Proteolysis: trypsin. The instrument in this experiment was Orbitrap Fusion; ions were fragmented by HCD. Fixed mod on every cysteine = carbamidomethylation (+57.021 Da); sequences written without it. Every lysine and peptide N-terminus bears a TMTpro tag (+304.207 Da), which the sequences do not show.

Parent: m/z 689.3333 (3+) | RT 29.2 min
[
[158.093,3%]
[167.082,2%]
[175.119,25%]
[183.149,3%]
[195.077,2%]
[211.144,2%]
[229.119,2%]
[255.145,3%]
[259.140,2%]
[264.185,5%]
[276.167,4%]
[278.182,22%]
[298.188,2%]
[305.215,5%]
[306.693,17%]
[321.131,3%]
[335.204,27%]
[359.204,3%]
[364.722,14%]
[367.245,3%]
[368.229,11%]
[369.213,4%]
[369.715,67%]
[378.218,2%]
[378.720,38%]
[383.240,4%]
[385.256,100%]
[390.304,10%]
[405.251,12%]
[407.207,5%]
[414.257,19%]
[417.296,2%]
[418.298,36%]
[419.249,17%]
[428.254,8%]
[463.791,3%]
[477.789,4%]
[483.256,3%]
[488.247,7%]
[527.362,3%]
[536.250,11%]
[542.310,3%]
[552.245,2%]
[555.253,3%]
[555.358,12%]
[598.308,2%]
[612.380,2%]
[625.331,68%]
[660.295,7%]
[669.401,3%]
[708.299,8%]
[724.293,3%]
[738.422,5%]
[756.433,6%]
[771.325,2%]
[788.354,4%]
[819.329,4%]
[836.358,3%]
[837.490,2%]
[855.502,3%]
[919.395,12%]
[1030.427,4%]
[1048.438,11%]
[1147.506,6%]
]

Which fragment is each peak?
y1 +R 175.119, y2 +T 276.167, y3 +M 407.207, y4 +E 536.250, y6 +GD 708.299, y7 +Q 836.358, b1 +I 418.298, b2 +H 555.358, b2++ 278.182, b3 +G 612.380, b3++ 306.693, b4 +G 669.401, b4++ 335.204, b5 +S 756.433, b5++ 378.720, b6 +V 855.502, b6++ 428.254, b7++ +V 477.789, b8++ +E 542.310, y1-NH3 158.093, y2-NH3 259.140, y7-NH3 819.329, y8-CH4SO 919.395, y9-CH4SO 1048.438, y10-CH4SO 1147.506, b5-H2O 738.422, b5-H2O++ 369.715, b6-H2O 837.490, b6-H2O++ 419.249, a1 390.304, a2 527.362, internal VE 229.119, intact tag 305.215

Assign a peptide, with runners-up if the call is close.
IHGGSVVEM(ox)QGDEMTR, 90%

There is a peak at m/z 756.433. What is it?
For m/z 756.433, the assignment is b5: the first 5 residues (IHGGS), charge 1+.

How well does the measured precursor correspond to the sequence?
Theory gives m/z 689.3370; the error is then -5.4 ppm.

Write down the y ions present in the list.
y1, y2, y3, y4, y6 and y7.

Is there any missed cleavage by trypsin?
The peptide contains none.